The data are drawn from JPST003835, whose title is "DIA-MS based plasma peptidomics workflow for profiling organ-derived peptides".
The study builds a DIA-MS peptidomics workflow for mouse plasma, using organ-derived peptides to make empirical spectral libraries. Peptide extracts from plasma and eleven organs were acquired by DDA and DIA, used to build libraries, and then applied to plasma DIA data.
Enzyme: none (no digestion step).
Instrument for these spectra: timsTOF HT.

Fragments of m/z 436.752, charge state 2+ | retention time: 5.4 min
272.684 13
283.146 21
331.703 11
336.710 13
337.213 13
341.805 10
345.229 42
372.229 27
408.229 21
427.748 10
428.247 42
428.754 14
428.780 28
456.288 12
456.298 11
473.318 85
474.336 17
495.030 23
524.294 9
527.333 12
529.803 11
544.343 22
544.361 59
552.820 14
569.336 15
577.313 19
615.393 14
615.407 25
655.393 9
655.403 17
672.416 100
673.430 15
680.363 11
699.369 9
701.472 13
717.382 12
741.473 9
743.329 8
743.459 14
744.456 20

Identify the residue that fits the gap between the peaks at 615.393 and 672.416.
The spacing of 57.023 matches glycine (G), whose residue mass is 57.021.

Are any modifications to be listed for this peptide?
None.

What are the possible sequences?
  EAGAAKGLR (0.99)

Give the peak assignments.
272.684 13 y5^2+
283.146 21 ?
331.703 11 ?
336.710 13 y7^2+
337.213 13 ?
341.805 10 ?
345.229 42 y3
372.229 27 y8^2+
408.229 21 ?
427.748 10 precursor-H2O^2+
428.247 42 ?
428.754 14 ?
428.780 28 ?
456.288 12 y4-NH3
456.298 11 ?
473.318 85 y4
474.336 17 ?
495.030 23 ?
524.294 9 ?
527.333 12 y5-NH3
529.803 11 ?
544.343 22 ?
544.361 59 y5
552.820 14 ?
569.336 15 ?
577.313 19 ?
615.393 14 y6
615.407 25 ?
655.393 9 y7-NH3
655.403 17 ?
672.416 100 y7
673.430 15 ?
680.363 11 b8-H2O
699.369 9 ?
701.472 13 ?
717.382 12 ?
741.473 9 ?
743.329 8 ?
743.459 14 y8
744.456 20 ?

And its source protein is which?
Dihydrolipoyllysine-residue succinyltransferase component of 2-oxoglutarate dehydrogenase complex, mitochondrial (Dlst, Q9D2G2), residues 213 to 221.

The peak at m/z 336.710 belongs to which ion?
The ion at m/z 336.710 is y7^2+, corresponding to the last 7 residues (GAAKGLR), charge 2+.

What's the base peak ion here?
For m/z 672.416, the assignment is y7: the last 7 residues (GAAKGLR), charge 1+.